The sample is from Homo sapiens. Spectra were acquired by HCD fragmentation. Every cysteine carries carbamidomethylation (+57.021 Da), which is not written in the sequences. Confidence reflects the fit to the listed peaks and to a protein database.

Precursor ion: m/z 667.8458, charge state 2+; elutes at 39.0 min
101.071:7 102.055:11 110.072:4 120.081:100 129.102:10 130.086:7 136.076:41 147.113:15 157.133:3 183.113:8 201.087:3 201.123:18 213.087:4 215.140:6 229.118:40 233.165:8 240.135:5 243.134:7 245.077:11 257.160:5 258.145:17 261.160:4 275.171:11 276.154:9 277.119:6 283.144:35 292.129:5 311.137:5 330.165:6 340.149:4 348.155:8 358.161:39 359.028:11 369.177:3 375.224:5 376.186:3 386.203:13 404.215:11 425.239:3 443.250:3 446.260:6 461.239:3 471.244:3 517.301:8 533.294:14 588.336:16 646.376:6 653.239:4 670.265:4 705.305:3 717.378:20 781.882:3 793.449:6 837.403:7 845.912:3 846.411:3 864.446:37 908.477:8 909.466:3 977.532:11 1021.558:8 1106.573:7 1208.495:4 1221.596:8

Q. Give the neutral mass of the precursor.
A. 1333.677 Da, obtained as 2 × (m/z − 1.00728).

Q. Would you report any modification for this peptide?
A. Modifications to report: none.

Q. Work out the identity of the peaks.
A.
147.113	y1 +K
275.171	y2 +Q
404.215	y3 +E
517.301	y4 +I
588.336	y5 +A
717.378	y6 +E
864.446	y7 +F
977.532	y8 +L
1106.573	y9 +E
1221.596	y10 +D
229.118	b2 +LD
358.161	b3 +E
471.244	b4 +L
129.102	y1-H2O
130.086	y1-NH3
257.160	y2-H2O
258.145	y2-NH3
386.203	y3-H2O
340.149	b3-H2O
201.123	a2
330.165	a3
443.250	a4
201.087	internal-EA
215.140	internal-EL-CO
233.165	internal-LF-CO
243.134	internal-EL
245.077	internal-DE
261.160	internal-LF
277.119	internal-FE
348.155	internal-FEA
461.239	internal-LFEA
101.071	immonium Q
102.055	immonium E
120.081	immonium F

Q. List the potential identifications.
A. LDELFEAIEQK
Certainty: secure
Lower-ranked matches: none found

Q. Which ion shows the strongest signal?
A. The ion immonium F gives the peak at m/z 120.081; it corresponds to the immonium ion of phenylalanine.

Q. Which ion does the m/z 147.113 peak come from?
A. mz=147.113; ion=y1; description=the last residue (K), charge 1+

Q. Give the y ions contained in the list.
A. y1, y2, y3, y4, y5, y6, y7, y8, y9 and y10.